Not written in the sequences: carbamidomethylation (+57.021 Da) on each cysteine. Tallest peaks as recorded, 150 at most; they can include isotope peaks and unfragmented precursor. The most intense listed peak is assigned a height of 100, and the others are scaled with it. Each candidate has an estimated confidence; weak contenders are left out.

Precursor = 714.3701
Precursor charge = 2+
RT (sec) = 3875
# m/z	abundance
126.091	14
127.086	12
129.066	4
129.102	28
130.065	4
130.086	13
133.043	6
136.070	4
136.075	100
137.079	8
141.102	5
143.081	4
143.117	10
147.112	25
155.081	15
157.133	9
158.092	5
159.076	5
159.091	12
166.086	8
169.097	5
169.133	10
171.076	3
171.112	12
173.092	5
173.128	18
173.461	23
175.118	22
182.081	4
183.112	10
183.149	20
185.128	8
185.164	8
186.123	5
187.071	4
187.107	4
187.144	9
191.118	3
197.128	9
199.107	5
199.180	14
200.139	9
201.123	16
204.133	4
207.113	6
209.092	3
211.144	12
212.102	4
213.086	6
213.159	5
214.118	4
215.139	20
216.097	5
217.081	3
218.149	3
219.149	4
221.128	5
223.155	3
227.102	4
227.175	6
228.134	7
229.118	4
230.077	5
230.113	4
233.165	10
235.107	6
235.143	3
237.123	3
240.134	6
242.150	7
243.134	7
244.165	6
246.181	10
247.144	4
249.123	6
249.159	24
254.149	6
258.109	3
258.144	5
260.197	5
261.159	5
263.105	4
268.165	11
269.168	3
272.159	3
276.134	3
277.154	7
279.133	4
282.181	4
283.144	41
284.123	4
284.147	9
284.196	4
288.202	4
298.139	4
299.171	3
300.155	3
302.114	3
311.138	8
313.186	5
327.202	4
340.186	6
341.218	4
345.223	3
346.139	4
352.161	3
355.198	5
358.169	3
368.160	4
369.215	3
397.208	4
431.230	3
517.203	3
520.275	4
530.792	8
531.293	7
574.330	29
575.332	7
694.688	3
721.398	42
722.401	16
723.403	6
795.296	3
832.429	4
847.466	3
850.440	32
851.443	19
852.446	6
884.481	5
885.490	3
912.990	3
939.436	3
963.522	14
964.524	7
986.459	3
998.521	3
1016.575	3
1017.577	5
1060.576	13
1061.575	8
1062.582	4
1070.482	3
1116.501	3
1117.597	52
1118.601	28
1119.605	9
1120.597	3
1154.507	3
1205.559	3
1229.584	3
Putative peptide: FYGPLEFGTAGLR
Estimated probability: 99%
Modified residues: none | Elemental formula: C68H98N16O18 | Monoisotopic mass: 1426.7245 Da | Precursor mass error: +0.8 ppm | Explained intensity: 43% | Neutral mass: 1426.726 Da | Stretches of unproven order: F1-Y2, G8-A10
Ions assigned:
imm(Y) 136.075
imm(Y)+i 137.079
y1-NH3 158.092
y1 175.118
internal GTA-H2O 212.102
internal GTA 230.113
internal AGL 242.150
internal GPL 268.165
internal GPL+i 269.168
a2 283.144
a2+i 284.147
y2 288.202
b2 311.138
internal PLE 340.186
y3 345.223
b3 368.160
internal GPLE 397.208
internal YGPL 431.230
y10(2+) 530.792
y10(2+)+i 531.293
y6 574.330
y6+i 575.332
y7 721.398
y7+i 722.401
y7+2i 723.403
y8-H2O 832.429
y8 850.440
y8+i 851.443
y8+2i 852.446
y9 963.522
y9+i 964.524
y10 1060.576
y10+i 1061.575
y10+2i 1062.582
y11 1117.597
y11+i 1118.601
y11+2i 1119.605

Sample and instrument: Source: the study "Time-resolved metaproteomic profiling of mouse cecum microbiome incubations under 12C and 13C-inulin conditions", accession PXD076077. Digested with trypsin. Fragmentation by HCD; spectra measured on Orbitrap Fusion.